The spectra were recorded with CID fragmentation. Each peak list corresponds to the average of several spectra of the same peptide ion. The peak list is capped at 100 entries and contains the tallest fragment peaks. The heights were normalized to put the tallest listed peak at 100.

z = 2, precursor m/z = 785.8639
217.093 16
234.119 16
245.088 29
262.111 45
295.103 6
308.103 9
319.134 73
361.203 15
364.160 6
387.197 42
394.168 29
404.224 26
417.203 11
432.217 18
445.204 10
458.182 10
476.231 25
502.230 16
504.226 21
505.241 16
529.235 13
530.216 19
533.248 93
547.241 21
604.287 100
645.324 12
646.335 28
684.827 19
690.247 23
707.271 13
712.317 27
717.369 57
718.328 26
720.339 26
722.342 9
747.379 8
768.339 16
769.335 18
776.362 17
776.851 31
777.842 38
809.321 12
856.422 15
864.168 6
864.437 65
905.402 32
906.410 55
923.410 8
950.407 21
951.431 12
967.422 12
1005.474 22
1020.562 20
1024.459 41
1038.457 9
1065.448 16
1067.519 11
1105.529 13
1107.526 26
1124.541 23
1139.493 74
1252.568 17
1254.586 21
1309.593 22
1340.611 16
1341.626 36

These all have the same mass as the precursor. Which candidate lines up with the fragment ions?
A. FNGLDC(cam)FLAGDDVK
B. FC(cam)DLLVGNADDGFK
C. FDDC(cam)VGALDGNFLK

Final answer: A, FNGLDC(cam)FLAGDDVK. Matching the b and y ions to the spectrum gives 18 for A, 3 for B and 1 for C.

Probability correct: 99%
Matched peaks: 234.119 [a2], 245.088 [b2-NH3], 262.111 [b2], 308.103 [internal-C(cam)F], 319.134 [b3], 361.203 [y3], 404.224 [a4], 432.217 [b4], 476.231 [y4], 504.226 [y9-NH3 2+], 529.235 [b5-H2O], 530.216 [b5-NH3], 533.248 [y5], 547.241 [b5], 604.287 [y6], 690.247 [b6-NH3], 707.271 [b6], 712.317 [y13 2+], 717.369 [y7], 776.851 [precursor-H2O 2+], 864.437 [y8], 950.407 [b8-NH3], 967.422 [b8], 1024.459 [y9], 1038.457 [b9], 1139.493 [y10], 1252.568 [y11], 1309.593 [y12]